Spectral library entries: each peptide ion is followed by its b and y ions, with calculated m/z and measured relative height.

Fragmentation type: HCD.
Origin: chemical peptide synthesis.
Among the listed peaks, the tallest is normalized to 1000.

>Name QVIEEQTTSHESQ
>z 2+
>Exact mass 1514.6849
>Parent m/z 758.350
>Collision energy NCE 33
MZ	Rel. Int.	ion
147.076	208	y1
228.134	765	b2
234.108	98	y2
341.218	192	b3
500.210	331	y4
587.242	159	y5
688.290	1000	y6
789.337	393	y7
917.396	162	y8
929.457	60	b8
1046.438	337	y9
1175.481	483	y10
1288.565	408	y11

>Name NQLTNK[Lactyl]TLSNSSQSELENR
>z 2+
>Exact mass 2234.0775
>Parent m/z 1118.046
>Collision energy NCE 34
MZ	Rel. Int.	ion
175.119	296	y1
243.109	923	b2
289.162	287	y2
356.193	363	b3
418.204	277	y3
457.241	94	b4
531.289	213	y4
660.331	136	y5
747.363	336	y6
771.400	172	b6
875.422	171	y7
962.454	379	y8
1049.486	487	y9
1163.529	376	y10
1250.561	1000	y11
1363.645	591	y12
1464.693	796	y13
1664.809	291	y14
1778.852	259	y15
1879.899	251	y16

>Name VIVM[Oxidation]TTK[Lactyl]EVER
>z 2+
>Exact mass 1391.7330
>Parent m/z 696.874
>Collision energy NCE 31
MZ	Rel. Int.	ion
175.119	370	y1
213.160	1000	b2
304.162	73	y2
312.228	189	b3
403.230	134	y3
417.222	20	y6++
459.264	63	b4
532.273	256	y4
541.263	77	y8++
545.297	13	b9++
560.311	24	b5
590.798	135	y9++
732.389	189	y5
833.436	276	y6
934.484	758	y7
990.518	39	b8
1081.519	429	y8
1180.588	280	y9
1218.629	3	b10

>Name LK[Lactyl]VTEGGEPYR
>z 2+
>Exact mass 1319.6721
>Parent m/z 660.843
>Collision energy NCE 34
MZ	Rel. Int.	ion
175.119	79	y1
314.207	614	b2
338.182	11	y2
413.276	115	b3
435.235	194	y3
454.709	2	y8++
514.324	14	b4
564.278	14	y4
604.301	9	y10++
621.299	45	y5
643.366	4	b5
678.321	328	y6
807.363	190	y7
886.452	3	b8
908.411	777	y8
1007.479	1000	y9
1207.595	52	y10

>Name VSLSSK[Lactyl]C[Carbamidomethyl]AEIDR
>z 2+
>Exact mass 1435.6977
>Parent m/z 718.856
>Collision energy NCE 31
MZ	Rel. Int.	ion
175.119	1000	y1
187.108	344	b2
290.146	190	y2
300.192	33	b3
387.224	199	b4
403.230	133	y3
474.256	23	b5
532.273	137	y4
674.372	13	b6
1034.482	18	b9
1147.566	5	b10

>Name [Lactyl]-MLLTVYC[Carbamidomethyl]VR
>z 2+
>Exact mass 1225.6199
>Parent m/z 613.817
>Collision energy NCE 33
MZ	Rel. Int.	ion
175.119	356	y1
204.069	292	b1
274.187	71	y2
317.153	1000	b2
430.237	116	b3
531.285	64	b4

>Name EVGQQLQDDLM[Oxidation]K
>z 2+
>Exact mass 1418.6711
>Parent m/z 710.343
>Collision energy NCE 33
MZ	Rel. Int.	ion
147.113	460	y1
229.118	302	b2
294.148	521	y2
407.232	351	y3
414.198	69	b4
522.259	340	y4
542.257	126	b5
567.777	61	y9++
637.286	614	y5
765.345	672	y6
878.429	1000	y7
1006.487	488	y8
1191.567	556	y10

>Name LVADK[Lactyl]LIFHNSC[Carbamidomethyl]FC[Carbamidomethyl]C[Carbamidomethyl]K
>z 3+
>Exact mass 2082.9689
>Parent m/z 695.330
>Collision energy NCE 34
MZ	Rel. Int.	ion
147.113	341	y1
213.160	1000	b2
284.197	61	b3
599.340	71	b5

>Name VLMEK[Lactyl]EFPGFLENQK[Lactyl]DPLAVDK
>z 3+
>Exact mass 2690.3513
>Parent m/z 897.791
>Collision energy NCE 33
MZ	Rel. Int.	ion
147.113	197	y1
213.160	207	b2
262.140	674	y2
321.695	20	y6++
344.200	45	b3
361.208	350	y3
432.245	377	y4
473.243	63	b4
479.266	14	y8++
543.295	22	y9++
545.329	48	y5
552.276	14	b9++
600.317	14	y10++
642.382	1000	y6
673.359	90	b5
757.409	419	y7
802.401	186	b6
823.425	23	y14++
871.952	72	y15++
945.486	12	y16++
949.470	317	b7
957.525	347	y8
1046.523	10	b8
1085.584	64	y9
1103.544	230	b9
1199.627	240	y10
1250.613	164	b10
1328.669	124	y11
1363.697	23	b11
1441.753	42	y12
1588.822	13	y13
1645.843	18	y14
1734.841	11	b14
1742.896	24	y15

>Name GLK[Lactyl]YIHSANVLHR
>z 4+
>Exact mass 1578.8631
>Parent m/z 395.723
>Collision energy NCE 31
MZ	Rel. Int.	ion
156.593	84	y2++
171.113	269	b2
175.119	491	y1
213.135	131	y3++
262.150	15	b6+++
262.669	57	y4++
311.839	108	y8+++
312.178	1000	y2
319.690	55	y5++
324.192	1	b5++
349.533	33	y9+++
355.209	38	y6++
371.229	184	b3
392.721	3	b6++
398.725	123	y7++
403.888	77	y10+++
425.262	763	y3
467.254	424	y8++
470.593	409	y11+++
471.756	24	b8++
523.796	111	y9++
524.330	263	y4
528.777	58	b9++
578.311	14	b10++
605.328	112	y10++
638.373	211	y5
647.376	2	b5
705.386	7	y11++
709.410	109	y6
784.435	6	b6
796.442	208	y7
871.467	14	b7
933.501	26	y8
942.504	21	b8
1056.547	54	b9
1155.616	1	b10

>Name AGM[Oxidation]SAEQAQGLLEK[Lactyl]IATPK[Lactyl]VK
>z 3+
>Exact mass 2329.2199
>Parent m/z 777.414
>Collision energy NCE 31
MZ	Rel. Int.	ion
129.066	29	b2
147.113	1000	y1
246.181	46	y2
272.179	57	y4++
276.101	42	b3
363.133	37	b4
434.170	69	b5
446.297	42	y3
514.821	24	y8++
543.350	545	y4
563.213	51	b6
644.398	225	y5
691.272	52	b7
692.427	2	y11++
715.435	511	y6
751.861	35	b14++
762.309	60	b8
828.519	337	y7
890.367	60	b9
947.389	140	b10
1028.635	104	y8
1060.473	74	b11
1157.678	46	y9
1173.557	71	b12
1270.762	43	y10
1302.599	87	b13
1383.846	10	y11
1502.716	13	b14